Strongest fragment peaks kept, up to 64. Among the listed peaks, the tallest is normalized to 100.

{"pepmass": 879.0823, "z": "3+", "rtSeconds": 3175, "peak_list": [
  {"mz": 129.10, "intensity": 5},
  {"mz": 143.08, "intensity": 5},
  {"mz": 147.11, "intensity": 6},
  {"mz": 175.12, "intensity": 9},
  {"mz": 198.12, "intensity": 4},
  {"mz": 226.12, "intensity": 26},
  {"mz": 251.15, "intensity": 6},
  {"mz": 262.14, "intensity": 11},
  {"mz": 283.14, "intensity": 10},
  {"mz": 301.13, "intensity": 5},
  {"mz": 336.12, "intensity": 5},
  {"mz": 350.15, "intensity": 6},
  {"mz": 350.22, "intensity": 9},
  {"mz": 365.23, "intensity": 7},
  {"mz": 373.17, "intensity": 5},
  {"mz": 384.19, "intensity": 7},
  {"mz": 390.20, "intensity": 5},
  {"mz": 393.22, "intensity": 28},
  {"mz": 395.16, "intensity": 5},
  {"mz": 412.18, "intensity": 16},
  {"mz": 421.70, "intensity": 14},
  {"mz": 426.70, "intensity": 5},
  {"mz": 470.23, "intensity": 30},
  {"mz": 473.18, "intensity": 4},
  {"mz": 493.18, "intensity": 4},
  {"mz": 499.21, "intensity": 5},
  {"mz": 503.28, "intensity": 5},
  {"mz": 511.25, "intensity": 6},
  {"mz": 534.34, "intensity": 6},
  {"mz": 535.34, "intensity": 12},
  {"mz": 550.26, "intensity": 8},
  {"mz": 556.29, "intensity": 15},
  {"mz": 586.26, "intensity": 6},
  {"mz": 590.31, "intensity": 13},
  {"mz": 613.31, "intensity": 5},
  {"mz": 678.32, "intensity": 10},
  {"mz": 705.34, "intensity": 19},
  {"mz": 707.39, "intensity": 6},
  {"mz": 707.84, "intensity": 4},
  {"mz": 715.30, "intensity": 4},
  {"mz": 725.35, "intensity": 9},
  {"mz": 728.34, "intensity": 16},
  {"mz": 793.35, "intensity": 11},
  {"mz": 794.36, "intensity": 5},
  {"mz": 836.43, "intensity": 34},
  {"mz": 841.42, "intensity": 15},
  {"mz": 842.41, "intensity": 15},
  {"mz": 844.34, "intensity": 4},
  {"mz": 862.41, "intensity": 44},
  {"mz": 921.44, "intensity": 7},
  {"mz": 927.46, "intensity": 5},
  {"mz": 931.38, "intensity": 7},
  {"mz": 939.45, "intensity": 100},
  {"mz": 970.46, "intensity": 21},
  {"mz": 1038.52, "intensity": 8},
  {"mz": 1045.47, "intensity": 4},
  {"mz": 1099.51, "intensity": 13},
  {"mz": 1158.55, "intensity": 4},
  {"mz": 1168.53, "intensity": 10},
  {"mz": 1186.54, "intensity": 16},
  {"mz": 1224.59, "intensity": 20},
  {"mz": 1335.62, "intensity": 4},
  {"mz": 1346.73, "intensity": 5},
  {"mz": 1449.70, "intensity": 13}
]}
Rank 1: (+43.01)-VLHYGDLEESPQGEVPHDSLQDK
P(correct): 99%
Molecular formula: C113H171N31O42
Monoisotopic mass: 2634.2198 Da
Precursor error: +2.0 ppm
Matched intensity: 73%
Backbone bonds with an ion: 19 of 22
Taxon: Homo sapiens
Observed mass: 2634.225 Da
Order not shown by the fragments: L2-H3, P11-Q12, G13-E14
Peak labels:
129.10  y1-H2O
143.08  b1
147.11  y1
198.12  int(PQ-CO)
226.12  int(PQ)
251.15  int(LH)
262.14  y2
283.14  int(PQG)
301.13  int(HY)
336.12  int(YGD)
350.15  int(PHD)
365.23  a3
373.17  y3-NH3
390.20  y3
393.22  b3
412.18  int(PQGE)
421.70  y7++
470.23  y8++
473.18  int(HYGD)
503.28  y4
511.25  y9-NH3++
550.26  b9++
556.29  b4
590.31  y5
613.31  b5
678.32  int(PHDSLQ)
705.34  y6
725.35  y13++
728.34  b6
841.42  b7
842.41  y7
921.44  y8-H2O
939.45  y8
970.46  b8
1038.52  y9
1099.51  b9
1158.55  a10
1168.53  b10-H2O
1186.54  b10
1224.59  y11
1335.62  y12-NH3
1449.70  y13

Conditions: The biological material was derived from Homo sapiens. Experimental condition: clinical group: histologically normal; time: adult; material: CD4+ T cells; extract: basic reversed-phase peptide fractionation; method: basic reversed-phase fractionation, LTQ Orbitrap Elite; fraction: 20. The peptides result from digestion with trypsin. Note that fragmentation was by HCD.